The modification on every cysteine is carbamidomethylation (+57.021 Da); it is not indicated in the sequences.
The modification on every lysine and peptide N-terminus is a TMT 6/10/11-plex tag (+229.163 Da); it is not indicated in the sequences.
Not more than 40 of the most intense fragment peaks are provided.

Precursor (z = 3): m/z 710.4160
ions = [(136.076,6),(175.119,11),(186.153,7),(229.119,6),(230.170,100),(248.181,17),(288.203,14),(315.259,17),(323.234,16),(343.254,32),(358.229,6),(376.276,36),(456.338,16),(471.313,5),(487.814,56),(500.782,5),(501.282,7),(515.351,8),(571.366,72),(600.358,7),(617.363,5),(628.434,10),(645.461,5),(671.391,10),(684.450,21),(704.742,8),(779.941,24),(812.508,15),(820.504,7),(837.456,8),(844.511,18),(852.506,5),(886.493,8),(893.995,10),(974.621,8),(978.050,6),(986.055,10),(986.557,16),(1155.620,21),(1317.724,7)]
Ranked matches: {"LLDLQNNDISELRK": "high"}
Modifications: only the fixed ones
Calculated mass: 2128.2258 Da
Matched intensity: 77%
Cleavages seen: 8 of 13
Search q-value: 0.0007
From protein: Biglycan (BGN, P21810)
Position in protein: 94-107
Species: Homo sapiens
Measured neutral mass: 2128.226 Da
Ions assigned: 229.119 internal-LD, 230.170 intact tag, 315.259 a_1, 323.234 y_3 2+, 343.254 b_1, 376.276 y_1, 456.338 b_2, 487.814 y_6 2+, 515.351 y_2-NH3, 571.366 b_3, 628.434 y_3-NH3, 645.461 y_3, 684.450 b_4, 704.742 prec-NH3 3+, 779.941 y_11 2+, 812.508 b_5, 837.456 y_12 2+, 844.511 y_5-NH3, 893.995 y_13 2+, 974.621 y_6, 1155.620 b_8, 1317.724 y_9

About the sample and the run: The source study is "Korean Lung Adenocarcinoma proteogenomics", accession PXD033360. Sample species: Homo sapiens. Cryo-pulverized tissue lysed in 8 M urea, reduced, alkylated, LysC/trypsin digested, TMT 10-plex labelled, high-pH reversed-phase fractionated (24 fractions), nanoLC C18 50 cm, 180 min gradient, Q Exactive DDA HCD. Experimental condition: material: lung tissue; clinical group: never-smoker lung adenocarcinoma without EGFR or ALK alteration; extract: tryptic peptides, high-pH reversed-phase fraction, global proteome; fraction: 6. Proteins were subjected to digestion with trypsin. For these measurements the instrument was Q Exactive and fragmentation was done by HCD.